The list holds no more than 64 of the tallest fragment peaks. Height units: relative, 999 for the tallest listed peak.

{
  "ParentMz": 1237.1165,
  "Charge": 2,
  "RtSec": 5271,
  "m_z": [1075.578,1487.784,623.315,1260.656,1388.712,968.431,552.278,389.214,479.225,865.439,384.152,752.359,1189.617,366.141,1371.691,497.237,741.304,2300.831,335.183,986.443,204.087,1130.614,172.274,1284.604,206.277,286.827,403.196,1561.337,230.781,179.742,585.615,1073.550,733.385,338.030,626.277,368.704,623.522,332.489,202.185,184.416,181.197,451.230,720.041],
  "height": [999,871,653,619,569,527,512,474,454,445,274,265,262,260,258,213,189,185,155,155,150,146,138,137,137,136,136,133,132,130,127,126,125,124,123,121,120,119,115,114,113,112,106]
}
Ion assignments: {"389.214": "y(4)+", "552.278": "y(5)+", "623.315": "y(6)+", "752.359": "y(7)+", "865.439": "y(8)+", "1075.578": "y(10)+", "1189.617": "y(11)+", "1260.656": "y(12)+", "1388.712": "y(13)+", "1487.784": "y(14)+", "986.443": "b(10)+", "1284.604": "b(13)+", "1371.691": "y(13)-NH3+", "384.152": "b(5)-H2O+", "497.237": "b(6)-H2O+", "626.277": "b(7)-H2O+", "741.304": "b(8)-H2O+", "968.431": "b(10)-H2O+"}
Peptide: EGAGSLEDQVVQANPILEAYGNAK, probability 0.90
Mods: none | Molecular formula: C106H169N29O39 | Calculated mass: 2472.2132 Da | Neutral mass: 2472.218 Da | Order taken from the database: E1-V10, P15-I16, G21-K24

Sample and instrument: Protease for the digest: trypsin. Mass spectrometer: Q Exactive.